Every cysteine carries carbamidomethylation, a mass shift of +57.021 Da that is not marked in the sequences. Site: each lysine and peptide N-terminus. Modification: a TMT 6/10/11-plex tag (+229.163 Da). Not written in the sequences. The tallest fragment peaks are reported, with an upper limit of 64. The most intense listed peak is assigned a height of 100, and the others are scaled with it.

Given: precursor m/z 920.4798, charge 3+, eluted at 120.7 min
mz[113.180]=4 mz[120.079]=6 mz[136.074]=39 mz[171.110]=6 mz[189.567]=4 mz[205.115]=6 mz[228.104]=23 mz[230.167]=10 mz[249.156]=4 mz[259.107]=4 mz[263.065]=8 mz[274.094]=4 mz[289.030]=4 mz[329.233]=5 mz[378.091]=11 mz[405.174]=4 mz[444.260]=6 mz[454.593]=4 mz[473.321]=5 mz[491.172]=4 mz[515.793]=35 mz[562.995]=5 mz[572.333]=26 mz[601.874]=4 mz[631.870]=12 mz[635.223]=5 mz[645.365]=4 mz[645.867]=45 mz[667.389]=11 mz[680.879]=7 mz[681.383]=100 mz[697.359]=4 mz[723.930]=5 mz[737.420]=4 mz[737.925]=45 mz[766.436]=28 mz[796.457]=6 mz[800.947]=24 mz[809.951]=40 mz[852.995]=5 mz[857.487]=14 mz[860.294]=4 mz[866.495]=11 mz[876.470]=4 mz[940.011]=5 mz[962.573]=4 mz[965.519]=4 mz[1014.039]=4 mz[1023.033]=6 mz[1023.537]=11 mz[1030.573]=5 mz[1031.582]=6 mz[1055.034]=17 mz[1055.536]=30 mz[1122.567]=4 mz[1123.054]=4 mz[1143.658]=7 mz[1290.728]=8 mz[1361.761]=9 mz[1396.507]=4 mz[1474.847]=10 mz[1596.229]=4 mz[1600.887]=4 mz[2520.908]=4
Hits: {"VDKNDIFAIGSLM[Oxidation]DDYLGLVS": "99%"}
Elemental formula: C118[13C]8H201N25[15N]2O39S; Matched intensity: 75%; Taxon: Mus musculus; Order taken from the database: K3-D5, Y16-L19, V20-S21
What each peak is:
mz[113.180]=4[unassigned] mz[120.079]=6[immonium F] mz[136.074]=39[immonium Y] mz[171.110]=6[int IG] mz[189.567]=4[unassigned] mz[205.115]=6[y2] mz[228.104]=23[unassigned] mz[230.167]=10[intact tag] mz[249.156]=4[unassigned] mz[259.107]=4[unassigned] mz[263.065]=8[int M[Oxidation]D] mz[274.094]=4[unassigned] mz[289.030]=4[unassigned] mz[329.233]=5[b1] mz[378.091]=11[int M[Oxidation]DD] mz[405.174]=4[int GSLM[Oxidation]] mz[444.260]=6[b2] mz[454.593]=4[unassigned] mz[473.321]=5[unassigned] mz[491.172]=4[int LM[Oxidation]DD] mz[515.793]=35[b5(2+)] mz[562.995]=5[unassigned] mz[572.333]=26[b6(2+)] mz[601.874]=4[unassigned] mz[631.870]=12[unassigned] mz[635.223]=5[unassigned] mz[645.365]=4[unassigned] mz[645.867]=45[b7(2+)] mz[667.389]=11[unassigned] mz[680.879]=7[unassigned] mz[681.383]=100[b8(2+)] mz[697.359]=4[unassigned] mz[723.930]=5[unassigned] mz[737.420]=4[unassigned] mz[737.925]=45[b9(2+)] mz[766.436]=28[b10(2+)] mz[796.457]=6[unassigned] mz[800.947]=24[b11-H2O(2+)] mz[809.951]=40[b11(2+)] mz[852.995]=5[unassigned] mz[857.487]=14[b12-H2O(2+)] mz[860.294]=4[unassigned] mz[866.495]=11[b12(2+)] mz[876.470]=4[unassigned] mz[940.011]=5[b13(2+)] mz[962.573]=4[unassigned] mz[965.519]=4[unassigned] mz[1014.039]=4[unassigned] mz[1023.033]=6[unassigned] mz[1023.537]=11[unassigned] mz[1030.573]=5[b5] mz[1031.582]=6[unassigned] mz[1055.034]=17[b15(2+)] mz[1055.536]=30[b15(2+) M+1] mz[1122.567]=4[unassigned] mz[1123.054]=4[unassigned] mz[1143.658]=7[b6] mz[1290.728]=8[b7] mz[1361.761]=9[b8] mz[1396.507]=4[unassigned] mz[1474.847]=10[b9] mz[1596.229]=4[unassigned] mz[1600.887]=4[b11-H2O] mz[2520.908]=4[unassigned]

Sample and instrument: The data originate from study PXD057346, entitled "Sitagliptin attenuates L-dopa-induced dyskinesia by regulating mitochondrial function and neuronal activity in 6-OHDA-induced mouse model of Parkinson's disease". The sample comes from Mus musculus. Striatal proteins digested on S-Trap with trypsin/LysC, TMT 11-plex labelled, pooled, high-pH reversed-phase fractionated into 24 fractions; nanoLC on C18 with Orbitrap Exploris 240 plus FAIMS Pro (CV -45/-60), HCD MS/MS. Sample conditions: run type: fraction series; material: striatum; mixed conditions: vehicle + L-dopa and sitagliptin + L-dopa; fraction: fraction 09. The peptides result from digestion with trypsin. Fragmentation by HCD; spectra measured on Orbitrap Exploris 240.